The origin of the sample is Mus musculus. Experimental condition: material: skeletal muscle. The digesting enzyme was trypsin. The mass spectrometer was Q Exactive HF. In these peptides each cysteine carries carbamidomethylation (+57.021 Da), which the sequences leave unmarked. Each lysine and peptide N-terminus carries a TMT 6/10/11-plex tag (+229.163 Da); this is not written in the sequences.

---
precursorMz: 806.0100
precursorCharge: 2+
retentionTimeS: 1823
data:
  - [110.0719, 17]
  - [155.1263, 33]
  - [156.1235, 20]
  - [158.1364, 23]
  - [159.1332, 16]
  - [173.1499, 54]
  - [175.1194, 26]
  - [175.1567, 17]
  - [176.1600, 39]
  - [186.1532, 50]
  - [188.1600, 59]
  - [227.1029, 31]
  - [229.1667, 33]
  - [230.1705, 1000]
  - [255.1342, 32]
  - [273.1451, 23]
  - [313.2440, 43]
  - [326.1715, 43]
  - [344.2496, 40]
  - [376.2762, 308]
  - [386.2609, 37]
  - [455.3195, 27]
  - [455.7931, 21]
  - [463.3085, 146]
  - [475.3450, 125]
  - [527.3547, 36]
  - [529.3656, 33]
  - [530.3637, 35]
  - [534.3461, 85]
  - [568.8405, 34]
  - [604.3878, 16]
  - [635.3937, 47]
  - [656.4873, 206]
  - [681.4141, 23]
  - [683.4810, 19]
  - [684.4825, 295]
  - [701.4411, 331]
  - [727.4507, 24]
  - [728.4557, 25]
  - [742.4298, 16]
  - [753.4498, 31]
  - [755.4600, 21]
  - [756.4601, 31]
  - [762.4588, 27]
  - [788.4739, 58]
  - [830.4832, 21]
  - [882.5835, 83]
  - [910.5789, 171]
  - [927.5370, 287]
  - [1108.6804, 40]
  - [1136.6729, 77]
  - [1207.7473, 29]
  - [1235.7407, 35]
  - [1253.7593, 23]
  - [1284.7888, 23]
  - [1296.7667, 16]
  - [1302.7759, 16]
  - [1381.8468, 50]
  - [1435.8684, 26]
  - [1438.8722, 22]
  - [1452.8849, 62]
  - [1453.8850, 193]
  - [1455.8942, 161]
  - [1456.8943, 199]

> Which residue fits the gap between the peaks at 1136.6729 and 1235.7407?
The gap comes to 99.0678. The residue that fits is valine (V), residue mass 99.0684.

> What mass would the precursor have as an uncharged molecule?
1610.005 Da = 2 × (m/z − 1.00728).

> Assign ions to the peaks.
| m/z | ion |
|---|---|
| 230.1705 | cleaved tag |
| 326.1715 | int. PEV |
| 376.2762 | y1 |
| 455.7931 | b4^2+ |
| 475.3450 | y2 |
| 568.8405 | b6^2+ |
| 604.3878 | y3 |
| 656.4873 | a2 |
| 681.4141 | int. KPEP |
| 684.4825 | b2 |
| 701.4411 | y4 |
| 830.4832 | y5 |
| 882.5835 | a4 |
| 910.5789 | b4 |
| 927.5370 | y6 |
| 1108.6804 | a6 |
| 1136.6729 | b6 |
| 1207.7473 | a7 |
| 1235.7407 | b7 |
| 1284.7888 | y7 |

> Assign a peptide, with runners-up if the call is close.
  PKPEPEVK - 99%

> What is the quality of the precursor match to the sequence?
Compared with the calculated m/z (806.0079), the error amounts to +2.6 ppm.

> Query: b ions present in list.
b2, b4, b6 and b7.

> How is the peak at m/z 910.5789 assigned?
Assignment for m/z 910.5789: b4, i.e. the first 4 residues (PKPE), charge 1+.